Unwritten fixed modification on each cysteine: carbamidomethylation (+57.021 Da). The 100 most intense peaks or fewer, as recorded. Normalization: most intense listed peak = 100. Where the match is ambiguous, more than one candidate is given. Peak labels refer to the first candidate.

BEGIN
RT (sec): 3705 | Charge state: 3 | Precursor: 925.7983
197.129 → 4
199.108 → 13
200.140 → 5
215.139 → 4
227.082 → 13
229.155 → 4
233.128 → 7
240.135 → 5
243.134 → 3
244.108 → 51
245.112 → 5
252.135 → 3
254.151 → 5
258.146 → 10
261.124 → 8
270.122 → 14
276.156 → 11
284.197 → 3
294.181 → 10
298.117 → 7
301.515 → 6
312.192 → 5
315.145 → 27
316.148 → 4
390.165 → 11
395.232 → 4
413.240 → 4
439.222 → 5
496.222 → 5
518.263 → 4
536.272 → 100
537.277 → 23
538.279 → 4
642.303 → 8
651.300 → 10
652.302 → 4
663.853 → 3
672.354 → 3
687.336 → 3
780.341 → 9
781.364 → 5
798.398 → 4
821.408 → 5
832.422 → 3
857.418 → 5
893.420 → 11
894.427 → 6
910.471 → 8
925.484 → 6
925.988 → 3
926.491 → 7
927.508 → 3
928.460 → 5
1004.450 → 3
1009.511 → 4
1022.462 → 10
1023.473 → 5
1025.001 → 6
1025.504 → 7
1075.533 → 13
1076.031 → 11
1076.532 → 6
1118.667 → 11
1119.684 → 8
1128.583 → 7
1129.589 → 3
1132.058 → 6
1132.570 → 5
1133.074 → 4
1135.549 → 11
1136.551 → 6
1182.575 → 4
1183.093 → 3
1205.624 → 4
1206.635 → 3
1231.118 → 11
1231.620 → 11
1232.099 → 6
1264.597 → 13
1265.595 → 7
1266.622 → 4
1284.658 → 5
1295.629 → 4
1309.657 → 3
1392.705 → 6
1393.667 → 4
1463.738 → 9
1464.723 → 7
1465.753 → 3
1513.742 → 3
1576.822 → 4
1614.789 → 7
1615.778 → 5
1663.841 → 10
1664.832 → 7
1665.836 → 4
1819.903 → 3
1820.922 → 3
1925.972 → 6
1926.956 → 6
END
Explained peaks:
ion	m/z
internal TI-18	197.13
internal PT	199.11
internal AK	200.14
internal TI	215.14
internal PY-28	233.13
internal EI	243.13
b2	244.11
b2+i	245.11
y2-18	258.15
internal PY	261.12
y2	276.16
internal PTI-18	294.18
internal PTI	312.19
b3	315.15
b3+i	316.15
internal PYE	390.17
internal PTIT	413.24
y3	439.22
y4-18	518.26
y4	536.27
y4+i	537.28
y4+2i	538.28
y5	651.30
y5+i	652.30
y6	780.34
y14^2	832.42
y7	893.42
y7+i	894.43
y16^2	910.47
y8-18	1004.45
y8	1022.46
y8+i	1023.47
y18^2	1025.00
y18^2+i	1025.50
y19^2	1075.53
y19^2+i	1076.03
y19^2+2i	1076.53
y20^2	1132.06
y9	1135.55
y9+i	1136.55
y21^2	1182.58
y22^2	1231.12
y22^2+i	1231.62
y10	1264.60
y10+i	1265.60
y23^2	1266.62
b13-17	1295.63
y11	1392.71
y12	1463.74
y13	1576.82
y14	1663.84
y14+i	1664.83
y14+2i	1665.84
y16	1819.90
y16+i	1820.92
Putative IDs:
1. WGAPTITNDGVSIAKEIELEDPYEK	0.99
Molecular formula: C124H191N29O43 | Theoretical neutral mass: 2774.3651 Da | Cleavages seen: 20 of 24 | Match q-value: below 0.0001 | Protein's organism: Streptomyces peucetius | Measured neutral mass: 2774.373 Da | Order not shown by the fragments: W1-G2, N8-D9, G10-V11, E24-K25

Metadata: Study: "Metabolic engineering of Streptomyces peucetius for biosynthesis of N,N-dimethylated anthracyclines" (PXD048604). Derived from Streptomyces peucetius subsp. caesius. The enzyme used for digestion was trypsin. The peptide ions were fragmented by HCD; the mass spectrometer was Q Exactive HF.